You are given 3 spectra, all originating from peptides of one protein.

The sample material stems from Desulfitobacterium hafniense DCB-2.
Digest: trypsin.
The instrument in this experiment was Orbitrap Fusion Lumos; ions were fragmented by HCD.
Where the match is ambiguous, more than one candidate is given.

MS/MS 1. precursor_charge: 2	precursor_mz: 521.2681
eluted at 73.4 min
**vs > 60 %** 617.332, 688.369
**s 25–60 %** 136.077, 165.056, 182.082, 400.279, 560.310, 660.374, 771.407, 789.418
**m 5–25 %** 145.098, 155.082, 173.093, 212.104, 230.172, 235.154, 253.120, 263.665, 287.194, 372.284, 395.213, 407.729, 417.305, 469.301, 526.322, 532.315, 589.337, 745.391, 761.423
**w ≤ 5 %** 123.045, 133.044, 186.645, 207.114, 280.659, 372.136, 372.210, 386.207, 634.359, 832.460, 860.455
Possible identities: {"(+229.16)-GIC(+57.02)GATAY": "99%"}
Explained peaks: 182.082 is y1 | 253.120 is y2 | 287.194 is b1 | 400.279 is b2 | 560.310 is b3 | 617.332 is b4 | 688.369 is b5 | 789.418 is b6 | 860.455 is b7 | 771.407 is b6-18 | 372.284 is a2 | 532.315 is a3 | 589.337 is a4 | 660.374 is a5 | 761.423 is a6 | 832.460 is a7 | 145.098 is internal AT-28 | 155.082 is internal AT-18 | 173.093 is internal AT | 133.044 is Imm-C(cam) | 136.077 is Imm-Y | 230.172 is whole tag

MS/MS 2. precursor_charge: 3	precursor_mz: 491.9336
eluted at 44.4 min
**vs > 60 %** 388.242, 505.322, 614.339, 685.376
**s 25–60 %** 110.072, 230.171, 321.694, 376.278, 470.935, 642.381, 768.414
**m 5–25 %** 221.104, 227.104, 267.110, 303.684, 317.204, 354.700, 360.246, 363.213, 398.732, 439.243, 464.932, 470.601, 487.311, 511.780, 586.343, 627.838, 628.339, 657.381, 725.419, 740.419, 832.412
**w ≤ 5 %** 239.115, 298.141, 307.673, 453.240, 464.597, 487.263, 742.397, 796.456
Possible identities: {"(+229.16)-SAPEAM(+15.99)HEK(+229.16)": "99%"}
Explained peaks: 376.278 is y1 | 505.322 is y2 | 642.381 is y3 | 321.694 is y3^2+ | 317.204 is b1 | 388.242 is b2 | 614.339 is b4 | 685.376 is b5 | 832.412 is b6 | 487.311 is y2-18 | 725.419 is y4-64 | 796.456 is y5-64 | 768.414 is b6-64 | 360.246 is a2 | 586.343 is a4 | 657.381 is a5 | 470.601 is precursor-64^3+ | 227.104 is internal PE | 239.115 is internal HE-28 | 267.110 is internal HE | 298.141 is internal APE | 110.072 is Imm-H | 230.171 is whole tag

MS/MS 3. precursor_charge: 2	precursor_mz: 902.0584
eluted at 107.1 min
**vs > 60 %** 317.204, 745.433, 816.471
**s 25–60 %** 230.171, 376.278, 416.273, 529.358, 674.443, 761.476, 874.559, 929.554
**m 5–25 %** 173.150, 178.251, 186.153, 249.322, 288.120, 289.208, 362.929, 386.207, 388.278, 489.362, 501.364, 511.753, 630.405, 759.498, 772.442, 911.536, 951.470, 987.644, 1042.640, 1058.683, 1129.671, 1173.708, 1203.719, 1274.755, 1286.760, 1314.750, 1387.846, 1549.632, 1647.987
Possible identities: {"(+229.16)-SVLTDAILSGQIK(+229.16)": "99%"}
Explained peaks: 376.278 is y1 | 489.362 is y2 | 674.443 is y4 | 761.476 is y5 | 874.559 is y6 | 987.644 is y7 | 1058.683 is y8 | 1173.708 is y9 | 1274.755 is y10 | 1387.846 is y11 | 317.204 is b1 | 416.273 is b2 | 529.358 is b3 | 630.405 is b4 | 745.433 is b5 | 816.471 is b6 | 929.554 is b7 | 1042.640 is b8 | 1129.671 is b9 | 1314.750 is b11 | 911.536 is b7-18 | 289.208 is a1 | 388.278 is a2 | 501.364 is a3 | 1286.760 is a11 | 288.120 is internal TDA | 386.207 is internal LSGQ | 230.171 is whole tag

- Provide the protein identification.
  Carbon monoxide dehydrogenase (Dhaf_2798, B8FXA3).

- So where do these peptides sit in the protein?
  GICGATAY (88-95), SVLTDAILSGQIK (447-459), SAPEAMHEK (577-585).

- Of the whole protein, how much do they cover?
  30 of 672 residues; coverage 4%.